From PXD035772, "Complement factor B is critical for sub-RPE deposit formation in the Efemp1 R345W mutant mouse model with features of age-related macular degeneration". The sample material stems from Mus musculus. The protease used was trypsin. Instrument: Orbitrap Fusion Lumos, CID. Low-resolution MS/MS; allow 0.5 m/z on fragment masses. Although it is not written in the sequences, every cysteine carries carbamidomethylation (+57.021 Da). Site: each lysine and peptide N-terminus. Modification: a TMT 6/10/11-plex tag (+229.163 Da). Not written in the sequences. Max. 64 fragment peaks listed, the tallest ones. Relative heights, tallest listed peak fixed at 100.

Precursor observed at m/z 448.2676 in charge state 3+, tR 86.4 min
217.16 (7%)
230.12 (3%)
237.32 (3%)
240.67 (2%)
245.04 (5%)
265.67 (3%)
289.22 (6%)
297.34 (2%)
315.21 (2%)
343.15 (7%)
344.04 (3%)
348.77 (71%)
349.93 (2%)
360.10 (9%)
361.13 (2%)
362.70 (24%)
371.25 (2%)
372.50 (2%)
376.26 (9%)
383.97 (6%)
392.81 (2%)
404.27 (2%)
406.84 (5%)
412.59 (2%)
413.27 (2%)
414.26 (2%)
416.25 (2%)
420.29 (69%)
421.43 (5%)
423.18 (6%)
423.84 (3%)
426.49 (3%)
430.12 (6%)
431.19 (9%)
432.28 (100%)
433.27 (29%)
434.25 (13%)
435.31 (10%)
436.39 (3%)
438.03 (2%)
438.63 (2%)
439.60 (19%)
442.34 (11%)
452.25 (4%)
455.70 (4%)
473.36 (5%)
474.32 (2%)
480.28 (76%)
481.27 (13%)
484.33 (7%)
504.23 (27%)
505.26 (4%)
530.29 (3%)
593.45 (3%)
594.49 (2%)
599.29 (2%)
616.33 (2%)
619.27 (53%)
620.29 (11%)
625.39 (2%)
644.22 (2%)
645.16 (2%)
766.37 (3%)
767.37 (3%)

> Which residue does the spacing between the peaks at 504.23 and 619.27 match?
The step is 115.04; aspartate (D) has residue mass 115.03 and matches it.

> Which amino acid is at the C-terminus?
K = lysine.

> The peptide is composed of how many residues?
8 residues long.

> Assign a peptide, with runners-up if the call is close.
LHPFDAGK [very strong, 99%]

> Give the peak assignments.
b1 343.15
b4(2+) 362.70
y1 376.26
b5(2+) 420.29
y6(2+) 432.28
y2 433.27
p-H2O(3+) 442.34
a2 452.25
b6(2+) 455.70
b2 480.28
b2 iso1 481.27
b7(2+) 484.33
y3 504.23
y3 iso1 505.26
y4 619.27
y4 iso1 620.29
y5 766.37

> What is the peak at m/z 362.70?
That's b4(2+) at m/z 362.70, in other words the first 4 residues (LHPF), charge 2+.

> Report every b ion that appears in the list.
b1, b2, b4, b5, b6 and b7.

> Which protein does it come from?
Histone deacetylase 11 (Hdac11, Q91WA3), residues 34 to 41.

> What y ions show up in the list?
y1, y2, y3, y4, y5 and y6.